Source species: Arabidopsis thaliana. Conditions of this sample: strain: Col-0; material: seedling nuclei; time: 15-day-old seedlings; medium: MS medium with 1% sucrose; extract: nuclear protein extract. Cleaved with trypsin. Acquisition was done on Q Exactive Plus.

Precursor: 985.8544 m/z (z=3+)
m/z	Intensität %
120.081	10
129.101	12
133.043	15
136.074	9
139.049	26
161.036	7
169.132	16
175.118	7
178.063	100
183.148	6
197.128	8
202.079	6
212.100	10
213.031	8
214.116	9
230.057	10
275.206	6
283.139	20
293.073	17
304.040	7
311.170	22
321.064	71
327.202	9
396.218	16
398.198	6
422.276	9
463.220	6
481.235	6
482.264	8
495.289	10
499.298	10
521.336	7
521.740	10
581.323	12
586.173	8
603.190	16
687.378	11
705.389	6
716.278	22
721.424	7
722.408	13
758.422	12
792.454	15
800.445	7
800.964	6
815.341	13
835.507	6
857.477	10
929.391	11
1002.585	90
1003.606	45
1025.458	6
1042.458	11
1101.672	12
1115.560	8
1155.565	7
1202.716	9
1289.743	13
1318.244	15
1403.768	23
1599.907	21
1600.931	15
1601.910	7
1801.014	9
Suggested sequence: C(+57.02)C(+57.02)PNAIVNLISNPVNSTVPIAAEVFKK (confidence 99%)
Modified residues: carbamidomethylation on C1 and carbamidomethylation on C2; Calculated monoisotopic mass: 2954.5358 Da; Precursor error: +1.9 ppm; Intensity explained: 62%; Cleavages seen: 19 of 26; Neutral mass: 2954.541 Da
Peak annotations:
275.206,y2
422.276,y3
521.336,y4
721.424,y6
792.454,y7
1002.585,y9
1101.672,y10
1202.716,y11
1289.743,y12
1403.768,y13
1599.907,y15
800.445,y15²⁺
857.477,y16²⁺
1801.014,y17
1318.244,y25²⁺
321.064,b2
603.190,b5
716.278,b6
815.341,b7
929.391,b8
1042.458,b9
1155.565,b10
129.101,y1-H2O
586.173,b5-NH3
1025.458,b9-NH3
133.043,a1
293.073,a2
169.132,int PV-CO
197.128,int PV
212.100,int PN
214.116,int VN
283.139,int PNA
311.170,int NPV
327.202,int IVN
398.198,int SNPV
495.289,int PNAIV
581.323,int PIAAEV
120.081,Imm-F